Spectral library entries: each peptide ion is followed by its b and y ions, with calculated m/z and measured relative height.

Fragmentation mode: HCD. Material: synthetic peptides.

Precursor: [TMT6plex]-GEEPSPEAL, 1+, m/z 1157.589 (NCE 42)
132.1019:6.0 (y1)
203.1390:2.0 (y2)
287.1917:42.0 (b1)
332.1816:1.0 (y3)
416.2343:100.0 (b2)
429.2344:8.0 (y4)
516.2664:2.0 (y5)
545.2769:62.0 (b3)
642.3297:18.0 (b4)
729.3616:8.0 (b5)
955.4570:4.0 (b7)

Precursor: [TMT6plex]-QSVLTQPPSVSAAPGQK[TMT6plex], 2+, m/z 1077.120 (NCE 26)
358.2288:8.0 (b1)
376.2757:8.0 (y1)
445.2608:6.0 (b2)
504.3343:2.0 (y2)
544.3292:18.0 (b3)
561.3558:1.0 (y3)
634.3640:9.0 (y11²⁺)
657.4133:25.0 (b4)
658.4086:63.0 (y4)
729.4457:11.0 (y5)
758.4610:23.0 (b5)
800.4828:4.0 (y6)
886.5195:100.0 (b6)
887.5148:67.0 (y7)
983.5723:2.0 (b7)
986.5832:2.0 (y8)
1073.6152:2.0 (y9)
1170.6680:7.0 (y10)
1266.7255:4.0 (b10)
1267.7208:63.0 (y11)
1395.7793:3.0 (y12)
1424.7947:1.0 (b12)
1495.8318:5.0 (b13)
1496.8270:10.0 (y13)
1609.9111:2.0 (y14)

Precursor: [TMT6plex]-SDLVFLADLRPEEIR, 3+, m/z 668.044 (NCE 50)
175.1190:42.0 (y1)
288.2030:34.0 (y2)
317.2022:7.0 (b1)
322.1741:2.0 (y5²⁺)
400.2247:2.0 (y6²⁺)
417.2456:7.0 (y3)
432.2292:100.0 (b2)
456.7667:5.0 (y7²⁺)
545.3132:49.0 (b3)
643.3409:23.0 (y5)
644.3817:30.0 (b4)
791.4501:9.0 (b5)
904.5341:1.0 (b6)

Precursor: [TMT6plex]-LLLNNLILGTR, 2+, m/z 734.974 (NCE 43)
175.1190:51.0 (y1)
276.1666:7.0 (y2)
333.1881:16.0 (y3)
343.2543:100.0 (b1)
446.2722:16.0 (y4)
456.3383:56.0 (b2)
559.3562:8.0 (y5)
569.4224:21.0 (b3)
672.4403:6.0 (y6)
683.4653:26.0 (b4)
786.4832:6.0 (y7)
797.5082:48.0 (b5)
900.5261:11.0 (y8)
910.5923:20.0 (b6)
1013.6102:14.0 (y9)
1023.6764:6.0 (b7)
1126.6942:18.0 (y10)
1136.7605:1.0 (b8)
1294.8296:3.0 (b10)

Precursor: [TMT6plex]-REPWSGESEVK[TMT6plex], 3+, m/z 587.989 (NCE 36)
193.6393:4.6 (b1²⁺)
258.1606:19.5 (b2²⁺)
306.6870:4.6 (b3²⁺)
376.2757:100.0 (y1)
386.2713:12.6 (b1)
399.7266:13.8 (b4²⁺)
443.2426:14.9 (b5²⁺)
471.7534:12.6 (b6²⁺)
475.3441:81.6 (y2)
515.3139:14.9 (b2)
536.2747:77.0 (b7²⁺)
579.7907:29.9 (b8²⁺)
604.3867:42.5 (y3)
624.3271:12.6 (y9²⁺)
644.3120:78.2 (b9²⁺)
691.4188:75.9 (y4)
693.8462:21.8 (b10²⁺)
798.4460:4.6 (b4)
820.4614:14.9 (y5)
877.4828:43.7 (y6)
964.5148:33.3 (y7)
1071.5421:9.2 (b7)
1247.6470:21.8 (y9)
1287.6167:17.2 (b9)
1386.6851:4.6 (b10)

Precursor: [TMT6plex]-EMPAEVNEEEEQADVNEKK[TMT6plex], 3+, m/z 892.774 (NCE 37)
359.2128:27.9 (b1)
374.2318:10.3 (y4²⁺)
376.2757:30.9 (y1)
423.7660:13.2 (y5²⁺)
481.2794:5.9 (y6²⁺)
490.2533:52.9 (b2)
504.3707:25.0 (y2)
516.7980:10.3 (y7²⁺)
633.4133:10.3 (y3)
645.3486:5.9 (y9²⁺)
658.3431:27.9 (b4)
747.4562:36.8 (y4)
787.3857:100.0 (b5)
846.5247:22.1 (y5)
886.4542:48.5 (b6)
961.5516:25.0 (y6)
1000.4971:17.7 (b7)
1032.5887:19.1 (y7)
1129.5397:7.4 (b8)
1160.6472:7.4 (y8)

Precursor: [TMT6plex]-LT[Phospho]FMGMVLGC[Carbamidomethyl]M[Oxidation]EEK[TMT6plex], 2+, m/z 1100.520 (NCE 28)
343.2543:77.0 (b1)
376.2757:81.0 (y1)
505.3183:38.0 (y2)
524.2683:100.0 (b2)
634.3609:19.0 (y3)
671.3367:33.0 (b3)
802.3772:77.0 (b4)
859.3986:19.0 (b5)
990.4391:49.0 (b6)
998.4484:75.0 (y6)
1089.5076:53.0 (b7)
1111.5325:78.0 (y7)
1202.5916:56.0 (b8)
1210.6010:32.0 (y8)
1341.6414:17.0 (y9)
1398.6628:61.0 (y10)
1529.7034:32.0 (y11)
1676.7717:81.0 (y12)

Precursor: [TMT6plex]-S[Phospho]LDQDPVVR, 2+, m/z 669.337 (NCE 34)
175.1190:18.0 (y1)
274.1874:2.0 (y2)
397.1686:5.0 (b1)
470.3085:100.0 (y4)
585.3355:1.0 (y5)
625.2796:4.0 (b3)
713.3940:7.0 (y6)
868.3651:11.0 (b5)
941.5051:2.0 (y8)

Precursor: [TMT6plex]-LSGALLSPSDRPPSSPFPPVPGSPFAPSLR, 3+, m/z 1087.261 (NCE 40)
175.1190:68.0 (y1)
288.2030:7.0 (y2)
343.2543:63.0 (b1)
430.2863:33.0 (b2)
472.2878:32.0 (y4)
487.3078:30.0 (b3)
514.7798:6.0 (y10²⁺)
543.3250:16.0 (y5)
558.3448:75.0 (b4)
661.3668:23.0 (y13²⁺)
663.8826:17.0 (b11²⁺)
671.4290:79.0 (b5)
784.5130:61.0 (b6)
787.4461:31.0 (y7)
804.4514:9.0 (b14²⁺)
847.9673:13.0 (b15²⁺)
871.5450:61.0 (b7)
874.4781:11.0 (y8)
931.4996:8.0 (y9)
967.5121:13.0 (y19²⁺)
970.0280:35.0 (b17²⁺)
1018.5543:12.0 (b18²⁺)
1028.5524:100.0 (y10)
1045.5627:92.0 (y20²⁺)
1067.0807:7.0 (b19²⁺)
1116.6150:17.0 (b20²⁺)
1127.6207:13.0 (y11)
1146.5922:5.0 (y22²⁺)
1170.6567:29.0 (b10)
1195.1185:16.0 (y23²⁺)
1224.6736:40.0 (y12)
1238.6346:20.0 (y24²⁺)
1295.1766:14.0 (y25²⁺)
1321.7263:67.0 (y13)
1415.7479:9.0 (y28²⁺)
1459.2639:13.0 (y29²⁺)
1468.7947:7.0 (y14)
1565.8475:20.0 (y15)
1934.0171:13.0 (y19)

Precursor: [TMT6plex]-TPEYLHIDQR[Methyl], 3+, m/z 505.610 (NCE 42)
189.1346:17.0 (y1)
317.1932:100.0 (y2)
331.2179:50.0 (b1)
341.6852:9.0 (y5²⁺)
428.2707:1.0 (b2)
432.2201:12.0 (y3)
545.3042:18.0 (y4)
557.3132:62.0 (b3)
682.3631:12.0 (y5)
720.3766:26.0 (b4)
795.4471:2.0 (y6)
833.4606:7.0 (b5)

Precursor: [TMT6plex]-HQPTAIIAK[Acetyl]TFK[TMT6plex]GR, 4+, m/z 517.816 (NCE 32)
248.1475:28.0 (b2²⁺)
296.6739:5.0 (b3²⁺)
347.1977:21.0 (b4²⁺)
367.2291:40.0 (b1)
382.7163:30.0 (b5²⁺)
439.2583:8.0 (b6²⁺)
495.2877:58.0 (b2)
504.3136:25.0 (y6²⁺)
525.3257:24.0 (y12³⁺)
539.8322:76.0 (y7²⁺)
596.3742:100.0 (y8²⁺)
652.9162:62.0 (y9²⁺)
688.4348:96.0 (y10²⁺)
693.3881:6.0 (b4)
738.9586:28.0 (y11²⁺)
764.4252:11.0 (b5)
787.4850:42.0 (y12²⁺)
877.5093:7.0 (b6)

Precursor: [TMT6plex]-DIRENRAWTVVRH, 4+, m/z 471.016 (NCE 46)
156.0768:37.0 (y1)
307.6948:5.0 (b3²⁺)
312.1779:2.0 (y2)
338.5278:2.0 (b6³⁺)
345.1971:100.0 (b1)
372.2161:2.0 (b4²⁺)
411.2463:7.0 (y3)
424.2333:1.0 (b8³⁺)
429.2375:4.0 (b5²⁺)
457.9159:2.0 (b9³⁺)
458.2812:4.0 (b2)
490.9387:1.0 (b10³⁺)
507.2881:2.0 (b6²⁺)
510.3147:5.0 (y4)
512.7936:1.0 (y8²⁺)
512.9551:2.0 (y12³⁺)
611.3624:4.0 (y5)
634.3364:1.0 (y10²⁺)
635.8463:4.0 (b8²⁺)
797.4417:1.0 (y6)